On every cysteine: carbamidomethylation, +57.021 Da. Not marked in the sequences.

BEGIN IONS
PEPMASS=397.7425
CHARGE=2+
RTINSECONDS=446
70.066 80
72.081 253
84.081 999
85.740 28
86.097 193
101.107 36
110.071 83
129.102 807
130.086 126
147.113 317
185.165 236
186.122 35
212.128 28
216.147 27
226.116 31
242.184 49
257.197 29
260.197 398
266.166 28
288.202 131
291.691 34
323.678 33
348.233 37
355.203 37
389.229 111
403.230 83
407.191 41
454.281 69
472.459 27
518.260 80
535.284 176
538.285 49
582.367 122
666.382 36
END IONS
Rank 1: KPPPDLK
Assignment confidence: 0.85
Molecular formula: C37H63N9O10; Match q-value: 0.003; Protein: Fe2OG dioxygenase domain-containing protein (A0A7M7QDH3); Protein positions: 13-19; Taxon: Nasonia vitripennis; Order taken from the database: P2-D5
Assigned peaks:
  147.113 y1
  260.197 y2
  666.382 y6
  535.284 b5
  129.102 y1-18
  130.086 y1-17
  242.184 y2-18
  403.230 b4-17
  518.260 b5-17
  101.107 a1
  389.229 parent-17^2
  407.191 int. PPPD
  70.066 imm. P
  84.081 imm. K-17
  86.097 imm. L/I

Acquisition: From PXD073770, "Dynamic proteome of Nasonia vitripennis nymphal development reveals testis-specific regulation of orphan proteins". This sample is of Nasonia vitripennis origin. The protease here was trypsin. Mass spectrometer: Q Exactive HF.